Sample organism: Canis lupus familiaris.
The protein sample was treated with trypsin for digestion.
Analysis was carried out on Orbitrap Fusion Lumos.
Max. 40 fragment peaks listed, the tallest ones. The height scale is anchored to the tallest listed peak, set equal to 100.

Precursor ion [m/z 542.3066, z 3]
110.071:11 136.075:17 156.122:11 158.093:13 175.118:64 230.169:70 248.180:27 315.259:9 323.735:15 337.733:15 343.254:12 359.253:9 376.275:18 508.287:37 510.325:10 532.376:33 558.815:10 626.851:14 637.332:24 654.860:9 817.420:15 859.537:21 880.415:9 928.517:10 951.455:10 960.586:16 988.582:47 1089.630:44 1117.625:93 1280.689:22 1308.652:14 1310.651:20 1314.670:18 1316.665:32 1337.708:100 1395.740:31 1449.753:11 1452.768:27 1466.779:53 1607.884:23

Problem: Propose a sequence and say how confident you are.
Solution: [+229.1629]-SK[+229.1629]ANEEYGLR 0.99

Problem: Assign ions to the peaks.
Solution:
136.075  immonium Y
158.093  y1-NH3
175.118  y1
230.169  tag ion
337.733  b2 2+
508.287  y4
637.332  y5
654.860  y9 2+
859.537  b4
880.415  y7
951.455  y8
960.586  a5
988.582  b5
1089.630  a6
1117.625  b6
1280.689  b7
1337.708  b8

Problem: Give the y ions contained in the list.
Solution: y1, y4, y5, y7, y8 and y9.

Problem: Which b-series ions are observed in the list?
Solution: b2, b4, b5, b6, b7 and b8.